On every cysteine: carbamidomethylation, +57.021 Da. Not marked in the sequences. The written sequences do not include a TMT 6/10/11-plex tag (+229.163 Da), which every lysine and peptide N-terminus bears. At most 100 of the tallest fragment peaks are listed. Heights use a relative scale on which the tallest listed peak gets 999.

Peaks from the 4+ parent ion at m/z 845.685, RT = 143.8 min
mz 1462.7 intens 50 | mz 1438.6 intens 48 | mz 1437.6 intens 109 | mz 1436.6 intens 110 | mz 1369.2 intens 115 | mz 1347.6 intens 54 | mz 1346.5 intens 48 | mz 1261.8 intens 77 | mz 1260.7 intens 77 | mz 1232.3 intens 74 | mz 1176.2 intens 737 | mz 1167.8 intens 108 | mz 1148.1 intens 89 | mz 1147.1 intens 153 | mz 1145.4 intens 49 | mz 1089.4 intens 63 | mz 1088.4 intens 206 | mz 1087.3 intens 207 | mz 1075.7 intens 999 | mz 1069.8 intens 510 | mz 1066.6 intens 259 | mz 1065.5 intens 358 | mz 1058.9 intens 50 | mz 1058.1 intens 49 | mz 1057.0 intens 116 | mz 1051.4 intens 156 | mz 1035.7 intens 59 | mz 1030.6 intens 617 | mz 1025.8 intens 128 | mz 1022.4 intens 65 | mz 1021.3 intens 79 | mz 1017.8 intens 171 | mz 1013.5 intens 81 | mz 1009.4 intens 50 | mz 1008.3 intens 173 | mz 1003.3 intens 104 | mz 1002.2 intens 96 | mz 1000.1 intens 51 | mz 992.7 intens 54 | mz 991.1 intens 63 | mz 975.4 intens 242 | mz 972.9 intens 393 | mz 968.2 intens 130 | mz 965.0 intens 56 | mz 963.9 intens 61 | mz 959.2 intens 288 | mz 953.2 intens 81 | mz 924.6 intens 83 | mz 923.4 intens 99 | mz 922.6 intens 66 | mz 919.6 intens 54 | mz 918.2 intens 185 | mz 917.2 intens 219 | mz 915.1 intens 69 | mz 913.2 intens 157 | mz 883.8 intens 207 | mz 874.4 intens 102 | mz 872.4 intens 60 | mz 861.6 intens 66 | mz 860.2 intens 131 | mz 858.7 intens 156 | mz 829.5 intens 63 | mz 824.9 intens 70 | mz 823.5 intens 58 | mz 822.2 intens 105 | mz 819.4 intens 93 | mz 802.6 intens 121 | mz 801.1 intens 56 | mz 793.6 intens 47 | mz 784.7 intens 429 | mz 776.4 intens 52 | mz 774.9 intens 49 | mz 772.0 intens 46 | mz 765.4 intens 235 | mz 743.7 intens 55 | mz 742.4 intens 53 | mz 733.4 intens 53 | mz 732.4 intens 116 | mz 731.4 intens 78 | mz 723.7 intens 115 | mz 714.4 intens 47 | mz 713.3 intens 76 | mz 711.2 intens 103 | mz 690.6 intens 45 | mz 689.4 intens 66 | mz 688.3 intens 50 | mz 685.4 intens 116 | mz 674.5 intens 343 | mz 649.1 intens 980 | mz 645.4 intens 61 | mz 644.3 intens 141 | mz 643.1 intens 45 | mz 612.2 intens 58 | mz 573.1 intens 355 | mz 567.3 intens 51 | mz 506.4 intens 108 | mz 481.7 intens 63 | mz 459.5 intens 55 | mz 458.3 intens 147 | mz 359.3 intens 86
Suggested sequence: EVWSEGLGYADVENRVPCKPETVMR
Chance of being right: 0.99
Formula: C142[13C]8H237N37[15N]2O45S2 | Explained intensity: 21% | Backbone bonds with an ion: 12 of 24 | Protein: Serine beta-lactamase-like protein LACTB, mitochondrial (LACTB, P83111) | Residues: 137-161 | Species: Homo sapiens
Ion assignments: 644.3: b3; 645.4: b3 iso1; 713.3: b4-18; 731.4: b4; 732.4: y6; 733.4: y6 iso1; 858.7: y12^2+; 860.2: b5; 883.8: y21^3+ or b19^3+; 917.2: b6; 923.4: y13^2+; 968.2: b15^2+; 972.9: y14^2+; 1017.8: b16^2+; 1065.5: y16^2+; 1087.3: b8; 1147.1: y17^2+; 1260.7: y20^2+; 1346.5: y9; 1436.6: b11

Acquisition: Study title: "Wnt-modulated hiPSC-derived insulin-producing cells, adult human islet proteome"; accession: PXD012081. Organism(s): Homo sapiens. Recorded for this sample: run type: fraction series; material: hiPSC-derived pancreatic endocrine cells and adult pancreatic islets (mixed in TMT pool); extract: basic pH reversed-phase peptide fraction. Proteins were subjected to digestion with trypsin. Instrument: Orbitrap Fusion; fragmentation: CID. Fragments were measured at unit resolution, so match them within 0.5 m/z.